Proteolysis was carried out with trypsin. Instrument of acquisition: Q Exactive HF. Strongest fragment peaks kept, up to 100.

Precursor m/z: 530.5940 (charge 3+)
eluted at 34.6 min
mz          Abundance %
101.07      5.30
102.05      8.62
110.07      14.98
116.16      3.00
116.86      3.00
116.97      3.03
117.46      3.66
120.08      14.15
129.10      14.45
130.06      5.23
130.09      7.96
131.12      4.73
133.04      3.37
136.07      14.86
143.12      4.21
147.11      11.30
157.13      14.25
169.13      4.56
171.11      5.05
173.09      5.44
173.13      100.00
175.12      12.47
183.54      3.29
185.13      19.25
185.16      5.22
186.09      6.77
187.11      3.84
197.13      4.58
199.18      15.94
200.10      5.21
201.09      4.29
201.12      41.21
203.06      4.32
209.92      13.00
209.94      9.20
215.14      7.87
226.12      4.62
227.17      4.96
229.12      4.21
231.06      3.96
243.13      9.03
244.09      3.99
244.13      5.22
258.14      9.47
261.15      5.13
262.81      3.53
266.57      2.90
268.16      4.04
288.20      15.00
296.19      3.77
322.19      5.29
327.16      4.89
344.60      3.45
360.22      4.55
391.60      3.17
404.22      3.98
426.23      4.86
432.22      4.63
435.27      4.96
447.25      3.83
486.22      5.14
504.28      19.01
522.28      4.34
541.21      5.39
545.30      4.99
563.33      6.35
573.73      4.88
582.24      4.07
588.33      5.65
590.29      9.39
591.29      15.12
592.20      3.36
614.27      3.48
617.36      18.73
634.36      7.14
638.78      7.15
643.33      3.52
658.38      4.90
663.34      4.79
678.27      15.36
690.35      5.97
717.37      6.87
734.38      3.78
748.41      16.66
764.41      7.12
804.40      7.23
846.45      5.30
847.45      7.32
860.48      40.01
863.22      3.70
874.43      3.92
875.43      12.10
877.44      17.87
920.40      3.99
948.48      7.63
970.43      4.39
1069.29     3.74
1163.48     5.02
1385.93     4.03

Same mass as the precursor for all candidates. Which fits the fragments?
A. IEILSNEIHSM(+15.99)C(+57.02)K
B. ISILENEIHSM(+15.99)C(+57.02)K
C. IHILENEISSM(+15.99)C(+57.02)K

Choice B, ISILENEIHSM(+15.99)C(+57.02)K.

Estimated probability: 0.99
Assignments:
102.05 immonium E
110.07 immonium H
129.10 y1-H2O
130.09 y1-NH3
133.04 immonium C(cam)
147.11 y1
173.13 a2
201.12 b2
296.19 b3-H2O
486.22 internal-LENE
541.21 y4
573.73 y9-NH3(2+)
582.24 y9(2+)
614.27 y5-CH4SO
638.78 y10(2+)
678.27 y5
920.40 y7
970.43 y8-CH4SO
1163.48 y9